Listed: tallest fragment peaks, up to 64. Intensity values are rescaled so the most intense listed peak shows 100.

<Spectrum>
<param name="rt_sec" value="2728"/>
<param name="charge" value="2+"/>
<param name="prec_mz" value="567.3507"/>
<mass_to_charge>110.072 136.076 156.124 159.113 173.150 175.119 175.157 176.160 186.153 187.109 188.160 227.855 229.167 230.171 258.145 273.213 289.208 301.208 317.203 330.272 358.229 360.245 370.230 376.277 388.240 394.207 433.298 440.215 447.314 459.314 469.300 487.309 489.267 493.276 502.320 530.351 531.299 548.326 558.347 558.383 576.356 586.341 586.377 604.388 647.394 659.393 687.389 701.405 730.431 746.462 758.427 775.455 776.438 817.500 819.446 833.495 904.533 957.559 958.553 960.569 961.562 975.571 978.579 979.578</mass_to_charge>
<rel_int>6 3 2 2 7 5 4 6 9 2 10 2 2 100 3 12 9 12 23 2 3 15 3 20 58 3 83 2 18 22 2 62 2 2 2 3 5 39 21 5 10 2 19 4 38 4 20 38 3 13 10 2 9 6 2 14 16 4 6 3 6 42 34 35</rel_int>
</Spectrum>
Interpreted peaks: 230.171 is tag ion | 289.208 is a1+ | 317.203 is b1+ | 360.245 is a2+ | 370.230 is b2-H2O+ | 376.277 is y1+ | 388.240 is b2+ | 433.298 is y2+ | 459.314 is a3+ | 469.300 is b3-H2O+ | 487.309 is b3+ | 531.299 is y3-NH3+ | 548.326 is y3+ | 558.347 is p-H2O++ | 558.383 is a4+ | 586.377 is b4+ | 647.394 is y4+ | 701.405 is b5+ | 730.431 is a6+ | 746.462 is y5+ | 758.427 is b6+ | 817.500 is y6+
Top hit: [TMT6plex]-SAVVN[Deamidated]GK[TMT6plex] [firm, 99%]
Modifications: a TMT 6/10/11-plex tag on the N-terminus, deamidation on N5 and a TMT 6/10/11-plex tag on K7; Elemental formula: C44[13C]8H90N10[15N]2O15; Monoisotopic mass: 1132.6858 Da; Intensity explained: 64%; Order not shown by the fragments: none

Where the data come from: The sample was prepared from Drosophila melanogaster. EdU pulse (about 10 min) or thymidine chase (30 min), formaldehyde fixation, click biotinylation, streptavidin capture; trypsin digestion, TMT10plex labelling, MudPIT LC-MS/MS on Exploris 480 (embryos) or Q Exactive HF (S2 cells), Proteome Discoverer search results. Sample details: extract: iPOND streptavidin pull-down of EdU-labelled nascent chromatin; multiplexed conditions: EdU pulse and thymidine chase replicates. Proteins were proteolysed with trypsin. The fragments were produced by HCD.